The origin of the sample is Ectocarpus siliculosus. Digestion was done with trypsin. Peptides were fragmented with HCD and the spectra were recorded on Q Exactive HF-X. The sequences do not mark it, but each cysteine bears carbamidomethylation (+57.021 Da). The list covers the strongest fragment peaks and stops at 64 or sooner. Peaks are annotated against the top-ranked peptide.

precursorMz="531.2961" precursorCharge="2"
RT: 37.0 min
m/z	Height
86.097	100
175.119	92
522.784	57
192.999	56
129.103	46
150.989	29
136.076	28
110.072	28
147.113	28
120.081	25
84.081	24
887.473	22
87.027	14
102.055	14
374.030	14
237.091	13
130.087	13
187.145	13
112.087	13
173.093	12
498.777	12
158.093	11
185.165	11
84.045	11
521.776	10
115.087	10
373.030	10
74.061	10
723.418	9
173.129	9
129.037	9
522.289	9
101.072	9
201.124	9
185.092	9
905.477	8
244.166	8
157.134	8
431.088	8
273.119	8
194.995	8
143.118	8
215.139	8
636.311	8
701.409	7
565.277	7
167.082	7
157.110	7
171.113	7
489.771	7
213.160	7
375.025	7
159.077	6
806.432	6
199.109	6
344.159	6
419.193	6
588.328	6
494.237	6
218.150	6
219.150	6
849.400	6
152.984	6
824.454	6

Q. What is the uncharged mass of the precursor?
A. 1060.578 Da, found by subtracting 1.00728 from the m/z and multiplying the difference by 2.

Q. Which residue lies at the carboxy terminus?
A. Arginine, R.

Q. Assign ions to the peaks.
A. 86.097 -> imm. L/I, 112.087 -> imm. R-NH3, 120.081 -> imm. F, 158.093 -> y1-NH3, 175.119 -> y1, 273.119 -> y2-NH3, 344.159 -> y3-NH3, 522.289 -> precursor-H2O^2+, 522.784 -> precursor-NH3^2+, 588.328 -> b5, 701.409 -> b6, 887.473 -> b8, 905.477 -> y8

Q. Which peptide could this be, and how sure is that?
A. {"RFNGLLADR": "high, 98%"}